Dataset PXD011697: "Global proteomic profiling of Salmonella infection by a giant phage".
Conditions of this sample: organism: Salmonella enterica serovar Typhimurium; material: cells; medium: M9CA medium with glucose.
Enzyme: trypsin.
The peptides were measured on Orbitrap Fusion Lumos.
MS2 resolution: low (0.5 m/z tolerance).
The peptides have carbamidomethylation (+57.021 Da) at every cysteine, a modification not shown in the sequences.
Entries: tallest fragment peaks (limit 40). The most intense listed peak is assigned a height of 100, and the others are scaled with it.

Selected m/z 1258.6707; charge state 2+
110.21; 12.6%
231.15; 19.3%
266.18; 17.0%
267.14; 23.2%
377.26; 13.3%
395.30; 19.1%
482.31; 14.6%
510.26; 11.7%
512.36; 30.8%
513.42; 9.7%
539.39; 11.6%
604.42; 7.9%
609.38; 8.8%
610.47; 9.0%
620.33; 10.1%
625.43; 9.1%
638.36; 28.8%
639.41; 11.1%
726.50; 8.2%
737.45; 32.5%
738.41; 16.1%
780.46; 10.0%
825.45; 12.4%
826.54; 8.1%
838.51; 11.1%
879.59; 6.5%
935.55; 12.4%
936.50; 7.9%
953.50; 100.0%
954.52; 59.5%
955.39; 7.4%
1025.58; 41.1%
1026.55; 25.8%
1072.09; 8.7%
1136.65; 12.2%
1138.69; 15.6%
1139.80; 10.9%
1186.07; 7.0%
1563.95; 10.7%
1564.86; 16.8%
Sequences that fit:
  KHESGVVTDPQTVLPTTTLHEVK	0.99
Calculated mass: 2515.3282 Da
Precursor mass error: -0.5 ppm
Share of listed intensity explained: 76%
Bond coverage: 13 of 22
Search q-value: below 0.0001
Neutral mass: 2515.327 Da
Residues whose order the peaks leave open: K1-H2, P10-V13, P15-T17, H20-K23
Annotated peaks: 110.21 imm H, 266.18 b2, 377.26 b3-H2O, 395.30 b3, 482.31 b4, 512.36 y4, 513.42 y4 13C, 539.39 b5, 610.47 a6 or y11-H2O^2, 620.33 b6-H2O, 625.43 y5, 638.36 b6, 639.41 b6 13C, 726.50 y6, 737.45 b7, 738.41 b7 13C, 838.51 b8, 935.55 b9-H2O, 953.50 b9, 954.52 b9 13C, 1025.58 y9, 1026.55 y9 13C, 1138.69 y10, 1139.80 y10 13C, 1563.95 y14